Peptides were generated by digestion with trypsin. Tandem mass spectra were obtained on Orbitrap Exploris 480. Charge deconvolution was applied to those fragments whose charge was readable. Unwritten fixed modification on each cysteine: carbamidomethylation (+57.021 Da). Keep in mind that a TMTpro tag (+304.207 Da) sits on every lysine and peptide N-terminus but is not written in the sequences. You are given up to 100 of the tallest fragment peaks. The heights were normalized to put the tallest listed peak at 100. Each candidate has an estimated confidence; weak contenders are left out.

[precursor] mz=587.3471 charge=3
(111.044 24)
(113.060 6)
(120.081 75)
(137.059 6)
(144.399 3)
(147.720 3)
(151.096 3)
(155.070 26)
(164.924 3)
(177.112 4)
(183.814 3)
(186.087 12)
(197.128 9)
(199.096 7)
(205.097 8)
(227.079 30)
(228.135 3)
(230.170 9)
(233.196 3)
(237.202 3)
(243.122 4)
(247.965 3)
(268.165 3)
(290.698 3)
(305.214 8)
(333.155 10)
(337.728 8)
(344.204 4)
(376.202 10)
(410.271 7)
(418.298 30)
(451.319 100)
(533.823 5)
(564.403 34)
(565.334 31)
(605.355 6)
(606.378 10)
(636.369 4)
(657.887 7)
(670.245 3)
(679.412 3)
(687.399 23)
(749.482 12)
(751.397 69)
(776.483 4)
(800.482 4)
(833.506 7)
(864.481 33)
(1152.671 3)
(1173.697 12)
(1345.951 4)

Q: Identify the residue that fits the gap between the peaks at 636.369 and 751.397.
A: The residue mass of aspartate (D) is 115.027, which matches the gap of 115.028.

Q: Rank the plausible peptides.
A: LM[Oxidation]ADIFGQIK [confident]

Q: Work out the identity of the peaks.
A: 120.08: imm. F, 186.09: GQ internal, 205.10: FG internal, 305.21: intact tag, 333.16: FGQ internal, 418.30: b1, 451.32: y1, 564.40: y2, 565.33: b2, 636.37: b3, 687.40: b4-CH4SO, 749.48: y4, 751.40: b4, 800.48: b5-CH4SO, 864.48: b5